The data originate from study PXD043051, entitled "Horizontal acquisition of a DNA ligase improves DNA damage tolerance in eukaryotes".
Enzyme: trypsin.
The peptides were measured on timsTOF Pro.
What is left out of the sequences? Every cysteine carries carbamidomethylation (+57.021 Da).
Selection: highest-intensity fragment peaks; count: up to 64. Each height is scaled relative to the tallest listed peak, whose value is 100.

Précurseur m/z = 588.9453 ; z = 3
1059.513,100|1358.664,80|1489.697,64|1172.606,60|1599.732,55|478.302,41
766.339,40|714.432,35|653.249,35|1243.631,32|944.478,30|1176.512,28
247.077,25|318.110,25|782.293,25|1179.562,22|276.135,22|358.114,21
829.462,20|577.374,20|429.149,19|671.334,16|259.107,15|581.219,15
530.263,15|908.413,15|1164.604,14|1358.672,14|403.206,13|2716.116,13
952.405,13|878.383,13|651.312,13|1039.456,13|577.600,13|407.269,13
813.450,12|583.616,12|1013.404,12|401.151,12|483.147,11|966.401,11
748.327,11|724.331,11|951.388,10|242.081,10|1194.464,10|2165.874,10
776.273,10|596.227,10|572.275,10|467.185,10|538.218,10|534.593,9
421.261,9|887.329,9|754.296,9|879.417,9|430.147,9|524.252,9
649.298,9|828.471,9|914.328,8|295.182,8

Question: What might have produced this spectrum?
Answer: FQMDALDDDHVALFK
Est. probability: 0.99
Could also be: nothing close

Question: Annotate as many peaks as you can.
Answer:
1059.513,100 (y9)|1358.664,80 (y12)|1489.697,64 (y13)|1172.606,60 (y10)|1599.732,55 (y14-H2O)|478.302,41 (y4)
766.339,40 (?)|714.432,35 (y6)|653.249,35 (?)|1243.631,32 (y11)|944.478,30 (y8)|1176.512,28 (?)
247.077,25 (internal MD)|318.110,25 (internal MDA)|782.293,25 (?)|1179.562,22 (?)|276.135,22 (b2)|358.114,21 (?)
829.462,20 (y7)|577.374,20 (y5)|429.149,19 (?)|671.334,16 (?)|259.107,15 (b2-NH3)|581.219,15 (?)
530.263,15 (y9^2)|908.413,15 (?)|1164.604,14 (?)|1358.672,14 (?)|403.206,13 (?)|2716.116,13 (?)
952.405,13 (?)|878.383,13 (?)|651.312,13 (?)|1039.456,13 (?)|577.600,13 (?)|407.269,13 (y3)
813.450,12 (?)|583.616,12 (?)|1013.404,12 (?)|401.151,12 (?)|483.147,11 (internal DDDH)|966.401,11 (?)
748.327,11 (?)|724.331,11 (?)|951.388,10 (?)|242.081,10 (?)|1194.464,10 (?)|2165.874,10 (?)
776.273,10 (?)|596.227,10 (?)|572.275,10 (?)|467.185,10 (?)|538.218,10 (?)|534.593,9 (?)
421.261,9 (?)|887.329,9 (?)|754.296,9 (?)|879.417,9 (?)|430.147,9 (?)|524.252,9 (?)
649.298,9 (?)|828.471,9 (?)|914.328,8 (?)|295.182,8 (?)

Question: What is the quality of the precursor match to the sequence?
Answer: Against the calculated m/z of 588.9469, the error is -2.7 ppm.

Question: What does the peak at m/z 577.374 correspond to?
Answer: The ion y5 accounts for m/z 577.374: the last 5 residues (VALFK), charge 1+.